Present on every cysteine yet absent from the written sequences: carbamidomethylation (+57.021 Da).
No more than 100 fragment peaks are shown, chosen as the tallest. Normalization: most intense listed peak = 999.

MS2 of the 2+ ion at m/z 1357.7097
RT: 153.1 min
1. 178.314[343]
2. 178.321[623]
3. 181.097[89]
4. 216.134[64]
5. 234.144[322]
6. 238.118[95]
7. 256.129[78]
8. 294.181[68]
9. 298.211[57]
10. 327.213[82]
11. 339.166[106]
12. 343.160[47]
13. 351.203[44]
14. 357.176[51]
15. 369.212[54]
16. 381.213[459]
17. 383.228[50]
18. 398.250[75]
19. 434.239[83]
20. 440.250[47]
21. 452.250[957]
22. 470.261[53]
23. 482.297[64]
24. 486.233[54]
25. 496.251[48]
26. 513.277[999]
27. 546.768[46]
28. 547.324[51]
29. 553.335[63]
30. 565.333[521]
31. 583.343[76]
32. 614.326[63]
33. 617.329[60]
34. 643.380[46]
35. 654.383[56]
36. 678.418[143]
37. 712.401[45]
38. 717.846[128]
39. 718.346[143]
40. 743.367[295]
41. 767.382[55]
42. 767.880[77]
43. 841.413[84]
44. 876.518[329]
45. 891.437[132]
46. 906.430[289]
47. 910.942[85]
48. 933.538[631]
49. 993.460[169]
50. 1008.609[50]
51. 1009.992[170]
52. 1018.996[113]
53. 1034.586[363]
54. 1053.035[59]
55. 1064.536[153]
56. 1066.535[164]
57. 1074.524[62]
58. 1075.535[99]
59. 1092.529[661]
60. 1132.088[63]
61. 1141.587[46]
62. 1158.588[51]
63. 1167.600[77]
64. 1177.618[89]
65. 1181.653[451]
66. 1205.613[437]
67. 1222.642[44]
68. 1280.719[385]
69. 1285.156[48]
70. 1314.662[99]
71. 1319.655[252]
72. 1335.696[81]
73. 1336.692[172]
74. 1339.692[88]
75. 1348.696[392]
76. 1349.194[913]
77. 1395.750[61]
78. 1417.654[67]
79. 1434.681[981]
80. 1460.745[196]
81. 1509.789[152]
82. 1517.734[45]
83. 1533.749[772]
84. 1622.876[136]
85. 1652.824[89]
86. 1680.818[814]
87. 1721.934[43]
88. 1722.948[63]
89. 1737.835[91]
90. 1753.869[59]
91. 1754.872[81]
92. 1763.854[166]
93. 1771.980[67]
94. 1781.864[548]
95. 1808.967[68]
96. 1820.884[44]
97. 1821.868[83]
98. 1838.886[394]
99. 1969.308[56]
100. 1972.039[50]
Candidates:
- RAVADTEYSVLNDVFTGPTLIAFSK, 0.99
PTMs: none | Molecular formula: C123H192N30O39 | Monoisotopic mass: 2713.3963 Da | Explained intensity: 84% | Cleavages seen: 20 of 24 | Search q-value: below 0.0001 | Order taken from the database: R1-V3, P18-T19, S24-K25
Fragment annotation: 513.277 b5; 1434.681 b13; 452.250 y4; 1349.194 precursor-NH3++; 1680.818 b15; 1533.749 b14; 1092.529 b10; 933.538 y9; 1781.864 b16; 565.333 y5; 381.213 y3; 1181.653 y11; 1205.613 b11; 1838.886 b17; 1348.696 precursor-H2O++; 1280.719 y12; 1034.586 y10; 876.518 y8; 234.144 y2; 743.367 b7; 906.430 b8; 1319.655 b12; 1009.992 b19-H2O++; 993.460 b9; 1763.854 b16-H2O; 1066.535 b20-H2O++; 1064.536 a10; 1509.789 y14; 678.418 y6; 718.346 b13++ M+1; 1622.876 y15; 891.437 b16++; 717.846 b13++; 1018.996 b19++; 1075.535 b20++; 238.118 int. TGP-H2O; 1652.824 a15; 1177.618 a11; 910.942 b17-H2O++; 1821.868 b17-NH3; 434.239 y4-H2O; 327.213 b3; 1754.872 a16 M+1; 256.129 int. TGP; 767.880 b14++ M+1; 1167.600 b22++; 398.250 b4; 1808.967 y17; 1417.654 b13-NH3; 216.134 y2-H2O; 1132.088 b21++; 1722.948 y16 M+1; 614.326 b6; 1074.524 b10-H2O; 1395.750 y13; 1753.869 a16; 298.211 int. LIA; 767.382 b14++; 369.212 int. GPTL; 547.324 y5-H2O; 357.176 int. AVAD; 1158.588 b22-H2O++; 1972.039 y18; 496.251 b5-NH3; 343.160 int. LND; 643.380 int. PTLIAF; 1820.884 b17-H2O; 1721.934 y16

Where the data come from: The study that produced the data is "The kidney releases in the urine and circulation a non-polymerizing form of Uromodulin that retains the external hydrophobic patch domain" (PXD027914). The proteins were cleaved with trypsin. Spectra were acquired by HCD fragmentation.